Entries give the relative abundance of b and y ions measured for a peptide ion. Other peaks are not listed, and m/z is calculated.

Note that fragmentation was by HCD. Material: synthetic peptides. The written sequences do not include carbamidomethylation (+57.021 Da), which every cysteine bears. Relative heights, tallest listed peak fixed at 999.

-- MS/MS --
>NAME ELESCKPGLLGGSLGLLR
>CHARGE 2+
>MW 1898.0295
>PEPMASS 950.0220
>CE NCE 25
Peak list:
175.119;60 y1
243.134;20 b2
372.177;20 b3
619.239;80 b5
640.906;90 y13++
720.921;40 y14++
747.334;130 b6
764.437;230 y15++
772.468;120 y8
828.959;110 y16++
1014.492;30 b9
1055.657;20 y11
1127.577;60 b10
1152.710;999 y12
1280.805;70 y13
1724.925;40 b17

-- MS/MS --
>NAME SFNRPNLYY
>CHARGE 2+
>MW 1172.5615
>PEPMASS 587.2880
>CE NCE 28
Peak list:
182.081;340 y1
235.108;50 b2
345.145;330 y2
358.677;30 b6++
415.219;260 b7++
496.751;180 b8++
505.252;120 b4
669.324;40 y5
716.347;200 b6
825.425;20 y6
829.432;999 b7
939.468;220 y7
992.495;470 b8

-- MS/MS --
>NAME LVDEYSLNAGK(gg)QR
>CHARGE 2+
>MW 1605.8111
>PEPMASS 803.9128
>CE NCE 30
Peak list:
175.119;110 y1
213.160;240 b2
303.178;130 y2
328.187;320 b3
457.229;220 b4
494.270;20 y8++
545.315;80 y3
575.802;40 y9++
602.337;470 y4
620.293;40 b5
640.323;20 y10++
673.374;440 y5
697.837;50 y11++
707.325;40 b6
747.371;40 y12++
787.417;839 y6
900.501;440 y7
987.533;999 y8
1005.489;20 b9
1150.596;390 y9
1279.639;100 y10
1394.666;320 y11
1493.734;20 y12

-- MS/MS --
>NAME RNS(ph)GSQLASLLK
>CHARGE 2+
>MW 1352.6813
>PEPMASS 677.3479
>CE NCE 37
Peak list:
147.113;999 y1
260.197;889 y2
271.151;240 b2
355.635;90 b6++
373.281;180 y3
412.177;240 b7++
438.150;70 b3
447.695;60 b8++
460.313;250 y4
491.211;110 b9++
531.350;170 y5
582.203;100 b5
644.434;60 y6
710.262;689 b6
823.346;400 b7
894.383;240 b8
916.546;120 y9
981.415;230 b9
1094.499;160 b10
1207.583;70 b11